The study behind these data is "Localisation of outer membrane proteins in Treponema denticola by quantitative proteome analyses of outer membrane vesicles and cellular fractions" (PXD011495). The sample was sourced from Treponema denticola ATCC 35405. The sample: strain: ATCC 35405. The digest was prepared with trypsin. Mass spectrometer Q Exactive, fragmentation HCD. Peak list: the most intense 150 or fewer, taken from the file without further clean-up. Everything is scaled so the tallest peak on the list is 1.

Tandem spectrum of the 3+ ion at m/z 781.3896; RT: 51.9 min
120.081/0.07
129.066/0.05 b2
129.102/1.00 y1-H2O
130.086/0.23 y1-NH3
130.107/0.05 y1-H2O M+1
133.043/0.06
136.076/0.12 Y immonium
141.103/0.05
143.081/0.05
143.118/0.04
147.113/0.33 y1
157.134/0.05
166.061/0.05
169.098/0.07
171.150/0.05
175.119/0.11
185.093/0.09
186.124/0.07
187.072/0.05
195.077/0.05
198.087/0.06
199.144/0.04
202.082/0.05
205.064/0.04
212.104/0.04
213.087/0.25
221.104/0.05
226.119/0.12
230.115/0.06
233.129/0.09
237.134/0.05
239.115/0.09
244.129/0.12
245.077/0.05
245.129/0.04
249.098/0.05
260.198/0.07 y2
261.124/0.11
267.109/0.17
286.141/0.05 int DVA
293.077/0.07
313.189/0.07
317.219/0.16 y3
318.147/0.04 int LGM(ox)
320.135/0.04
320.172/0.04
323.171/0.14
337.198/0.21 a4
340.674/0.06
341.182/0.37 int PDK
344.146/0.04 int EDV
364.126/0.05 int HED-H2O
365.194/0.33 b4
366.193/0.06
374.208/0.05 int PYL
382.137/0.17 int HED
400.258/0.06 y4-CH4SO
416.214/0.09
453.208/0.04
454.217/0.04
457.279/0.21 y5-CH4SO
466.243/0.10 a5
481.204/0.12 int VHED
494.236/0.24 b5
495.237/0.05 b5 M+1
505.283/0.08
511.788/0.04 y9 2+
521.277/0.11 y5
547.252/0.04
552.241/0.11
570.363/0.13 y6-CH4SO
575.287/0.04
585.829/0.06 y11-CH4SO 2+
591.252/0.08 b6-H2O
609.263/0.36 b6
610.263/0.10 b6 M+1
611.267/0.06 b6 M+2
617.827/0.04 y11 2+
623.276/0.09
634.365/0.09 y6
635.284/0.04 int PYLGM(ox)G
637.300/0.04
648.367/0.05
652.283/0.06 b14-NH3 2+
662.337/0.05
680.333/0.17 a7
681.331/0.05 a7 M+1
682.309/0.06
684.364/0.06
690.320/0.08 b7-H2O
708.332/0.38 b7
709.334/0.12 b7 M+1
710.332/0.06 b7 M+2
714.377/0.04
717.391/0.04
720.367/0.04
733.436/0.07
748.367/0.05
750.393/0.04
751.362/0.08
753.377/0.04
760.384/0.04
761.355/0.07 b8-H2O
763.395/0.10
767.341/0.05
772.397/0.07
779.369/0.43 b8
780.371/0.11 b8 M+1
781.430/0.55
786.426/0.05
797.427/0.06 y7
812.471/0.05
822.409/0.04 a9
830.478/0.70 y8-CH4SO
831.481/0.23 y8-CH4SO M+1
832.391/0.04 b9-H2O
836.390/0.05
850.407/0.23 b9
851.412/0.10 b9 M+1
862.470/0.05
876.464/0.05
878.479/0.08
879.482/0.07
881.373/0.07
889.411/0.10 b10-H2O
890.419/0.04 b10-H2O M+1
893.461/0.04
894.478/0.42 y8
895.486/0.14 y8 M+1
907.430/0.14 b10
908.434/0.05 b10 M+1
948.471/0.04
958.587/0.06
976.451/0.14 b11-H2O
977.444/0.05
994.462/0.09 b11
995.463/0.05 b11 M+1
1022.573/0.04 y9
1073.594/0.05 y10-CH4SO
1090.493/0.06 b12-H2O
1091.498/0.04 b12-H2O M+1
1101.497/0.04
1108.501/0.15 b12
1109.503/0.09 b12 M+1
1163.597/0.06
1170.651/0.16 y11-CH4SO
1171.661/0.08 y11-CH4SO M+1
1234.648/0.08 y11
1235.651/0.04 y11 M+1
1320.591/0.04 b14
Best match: AGVHEDVAAGSNPDKPYLGM(ox)GLK - confident, 99%
Modifications: oxidation on M20
Molecular formula: C101H160N28O34S
Matched intensity: 65%
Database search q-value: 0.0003
Protein: Major outer sheath protein (TDE_0405, F7IWF6)
Residues: 309-331
Measured neutral mass: 2341.147 Da